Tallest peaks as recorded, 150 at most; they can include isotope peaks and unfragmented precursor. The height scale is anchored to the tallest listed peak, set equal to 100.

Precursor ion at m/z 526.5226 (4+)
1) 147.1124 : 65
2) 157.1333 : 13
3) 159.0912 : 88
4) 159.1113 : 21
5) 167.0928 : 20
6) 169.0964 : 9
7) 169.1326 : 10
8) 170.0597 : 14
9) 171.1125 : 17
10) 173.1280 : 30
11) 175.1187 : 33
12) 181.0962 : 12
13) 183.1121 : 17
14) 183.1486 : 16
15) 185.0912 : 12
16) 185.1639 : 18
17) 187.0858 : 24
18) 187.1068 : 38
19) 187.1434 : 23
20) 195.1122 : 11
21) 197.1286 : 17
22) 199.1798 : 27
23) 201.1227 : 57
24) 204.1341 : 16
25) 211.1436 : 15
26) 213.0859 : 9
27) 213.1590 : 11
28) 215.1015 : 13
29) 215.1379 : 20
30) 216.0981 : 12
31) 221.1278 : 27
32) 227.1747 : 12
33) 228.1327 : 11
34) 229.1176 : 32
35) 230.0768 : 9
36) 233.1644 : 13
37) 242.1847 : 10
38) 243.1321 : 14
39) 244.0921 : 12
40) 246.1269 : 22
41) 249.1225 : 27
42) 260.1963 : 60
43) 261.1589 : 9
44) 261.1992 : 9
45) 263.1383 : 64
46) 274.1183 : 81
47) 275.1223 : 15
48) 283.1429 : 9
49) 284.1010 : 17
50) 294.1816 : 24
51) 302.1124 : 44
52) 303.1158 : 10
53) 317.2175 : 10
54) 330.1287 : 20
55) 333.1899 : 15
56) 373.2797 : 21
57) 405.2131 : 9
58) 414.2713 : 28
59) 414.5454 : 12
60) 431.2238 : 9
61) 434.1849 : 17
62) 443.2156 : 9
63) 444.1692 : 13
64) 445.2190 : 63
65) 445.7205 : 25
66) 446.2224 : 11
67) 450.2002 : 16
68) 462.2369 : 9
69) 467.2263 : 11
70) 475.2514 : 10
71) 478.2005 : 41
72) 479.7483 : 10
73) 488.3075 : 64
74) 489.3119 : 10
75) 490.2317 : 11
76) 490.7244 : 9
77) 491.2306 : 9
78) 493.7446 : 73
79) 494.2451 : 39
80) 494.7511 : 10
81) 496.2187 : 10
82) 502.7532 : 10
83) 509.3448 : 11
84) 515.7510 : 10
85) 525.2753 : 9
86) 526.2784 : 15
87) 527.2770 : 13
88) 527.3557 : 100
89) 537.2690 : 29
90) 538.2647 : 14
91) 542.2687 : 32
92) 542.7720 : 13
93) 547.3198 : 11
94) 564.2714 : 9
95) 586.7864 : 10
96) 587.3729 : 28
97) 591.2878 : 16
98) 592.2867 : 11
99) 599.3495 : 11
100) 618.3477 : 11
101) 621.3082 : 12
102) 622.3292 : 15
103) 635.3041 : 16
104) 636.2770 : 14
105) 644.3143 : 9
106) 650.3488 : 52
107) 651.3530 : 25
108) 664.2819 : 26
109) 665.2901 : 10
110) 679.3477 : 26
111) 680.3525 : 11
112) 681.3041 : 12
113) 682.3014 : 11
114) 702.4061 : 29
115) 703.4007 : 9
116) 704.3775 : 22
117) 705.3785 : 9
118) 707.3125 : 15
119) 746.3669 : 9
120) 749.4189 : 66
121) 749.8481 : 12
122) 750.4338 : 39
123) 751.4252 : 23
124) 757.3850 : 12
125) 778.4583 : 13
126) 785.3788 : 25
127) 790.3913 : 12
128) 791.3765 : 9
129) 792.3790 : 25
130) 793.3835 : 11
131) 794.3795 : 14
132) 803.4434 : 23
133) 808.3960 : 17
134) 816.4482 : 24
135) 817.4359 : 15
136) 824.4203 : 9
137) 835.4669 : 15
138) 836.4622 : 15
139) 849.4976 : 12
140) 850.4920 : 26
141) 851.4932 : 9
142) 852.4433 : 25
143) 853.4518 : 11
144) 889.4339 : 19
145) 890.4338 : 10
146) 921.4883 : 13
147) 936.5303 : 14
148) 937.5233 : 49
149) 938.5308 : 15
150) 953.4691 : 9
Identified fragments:
* 147.1124 = y1+
* 260.1963 = y2+
* 373.2797 = y3+
* 187.1434 = y3++
* 488.3075 = y4+
* 587.3729 = y5+
* 702.4061 = y6+
* 816.4482 = y7+
* 496.2187 = b4+
* 502.7532 = b8++
* 644.3143 = b10++
* 242.1847 = y2-H2O+
* 213.0859 = b2-H2O+
* 478.2005 = b4-H2O+
* 664.2819 = b5-H2O+
* 792.3790 = b6-H2O+
* 889.4339 = b7-H2O+
* 445.2190 = b7-H2O++
* 493.7446 = b8-H2O++
* 542.2687 = b9-H2O++
* 635.3041 = b10-H2O++
* 749.8481 = b12-H2O++
* 330.1287 = int(DVD)
* 443.2156 = int(DVDI)
* 444.1692 = int(NDVD)
* 592.2867 = int(PPPWN)
* 707.3125 = int(PPPWND)
* 159.0912 = imm W
* 261.1992 = y2+ isotope
* 445.7205 = b7-H2O++ isotope
* 446.2224 = b7-H2O++ 2nd isotope
* 489.3119 = y4+ isotope
* 494.2451 = b8-H2O++ isotope
* 494.7511 = b8-H2O++ 2nd isotope
* 542.7720 = b9-H2O++ isotope
* 665.2901 = b5-H2O+ isotope
* 793.3835 = b6-H2O+ isotope
* 890.4338 = b7-H2O+ isotope
Matches:
#1 ETAH(cam)WKPPPWNDVDILK - 0.20
#2 (cam)-ETAHWKPPPWNDVDILK - 0.15
Localization is not certain.
Observed mass: 2102.061 Da

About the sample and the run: Sample from Mus musculus. The sample: genotype: wild type. The proteins had been digested by trypsin. The spectra come from Q Exactive Plus, and fragmentation was by HCD.